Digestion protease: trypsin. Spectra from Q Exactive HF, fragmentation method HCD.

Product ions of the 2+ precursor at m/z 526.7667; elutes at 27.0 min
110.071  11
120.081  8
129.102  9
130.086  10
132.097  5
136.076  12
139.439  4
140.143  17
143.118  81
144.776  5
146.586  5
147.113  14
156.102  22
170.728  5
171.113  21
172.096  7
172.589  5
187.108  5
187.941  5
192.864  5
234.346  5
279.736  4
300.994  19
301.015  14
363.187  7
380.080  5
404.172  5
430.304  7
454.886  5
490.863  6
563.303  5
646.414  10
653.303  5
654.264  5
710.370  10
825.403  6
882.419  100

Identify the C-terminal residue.
It is lysine (K).

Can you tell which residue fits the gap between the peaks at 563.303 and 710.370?
The gap equals 147.067 and corresponds to phenylalanine (F), which has a residue mass of 147.068.

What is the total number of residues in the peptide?
Number of residues: 9.

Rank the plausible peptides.
  AVGDFK[Lactyl]SEK [probable]

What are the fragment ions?
147.113 y1, 363.187 y3, 563.303 y4, 710.370 y5, 825.403 y6, 882.419 y7, 171.113 b2, 129.102 y1-18, 130.086 y1-17, 143.118 a2, 120.081 Imm-F

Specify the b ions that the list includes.
b2.

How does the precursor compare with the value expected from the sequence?
We calculate m/z 526.7666, so the error is +0.2 ppm.